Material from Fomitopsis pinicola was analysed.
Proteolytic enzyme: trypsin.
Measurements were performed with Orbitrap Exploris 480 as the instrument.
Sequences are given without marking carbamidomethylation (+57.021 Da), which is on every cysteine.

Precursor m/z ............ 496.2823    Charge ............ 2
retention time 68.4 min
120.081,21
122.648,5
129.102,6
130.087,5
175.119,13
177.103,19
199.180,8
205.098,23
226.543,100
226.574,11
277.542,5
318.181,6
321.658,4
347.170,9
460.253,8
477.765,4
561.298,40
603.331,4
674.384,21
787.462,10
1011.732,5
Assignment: GFLITIGDR
Match probability: 0.99
Formula: C45H74N12O13
Bond coverage: 6 of 8
Residues whose order the peaks leave open: G1-F2, G7-D8
Labelled peaks: imm F at 120.081 | y1 at 175.119 | a2 at 177.103 | b2 at 205.098 | b3 at 318.181 | y3 at 347.170 | y4 at 460.253 | y5 at 561.298 | y6 at 674.384 | y7 at 787.462